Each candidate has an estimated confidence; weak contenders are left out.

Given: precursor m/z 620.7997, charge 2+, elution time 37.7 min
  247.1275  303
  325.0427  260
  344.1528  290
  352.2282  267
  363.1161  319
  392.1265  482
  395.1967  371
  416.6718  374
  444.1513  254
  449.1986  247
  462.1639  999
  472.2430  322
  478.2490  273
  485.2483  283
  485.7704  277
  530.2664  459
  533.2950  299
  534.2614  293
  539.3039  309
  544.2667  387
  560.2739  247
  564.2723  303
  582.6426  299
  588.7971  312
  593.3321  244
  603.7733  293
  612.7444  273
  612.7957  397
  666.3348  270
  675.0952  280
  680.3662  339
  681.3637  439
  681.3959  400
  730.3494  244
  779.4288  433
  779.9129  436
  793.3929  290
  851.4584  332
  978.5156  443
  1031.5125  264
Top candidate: DM(ox)QAVFTIDGK
Reliability: fairly high
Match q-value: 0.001
Observed mass: 1239.585 Da
Peaks accounted for: 444.15: b4-H2O; 462.16: b4; 533.30: y5; 588.80: prec-CH4SO²⁺; 680.37: y6; 779.43: y7; 978.52: y9

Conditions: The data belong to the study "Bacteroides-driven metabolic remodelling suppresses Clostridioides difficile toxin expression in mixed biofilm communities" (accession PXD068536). The sample derives from Phocaeicola dorei CL02T00C15. The study asks how Bacteroides species change Clostridioides difficile toxin expression in mixed biofilms. Proteomics compares Phocaeicola (Bacteroides) dorei biofilms grown alone with biofilms co-cultured with C. difficile, three biological replicates each. Sample conditions: strain: CL02T00C15; medium: SAB+ broth. Protease used: trypsin. Mass spectrometer used: timsTOF Pro.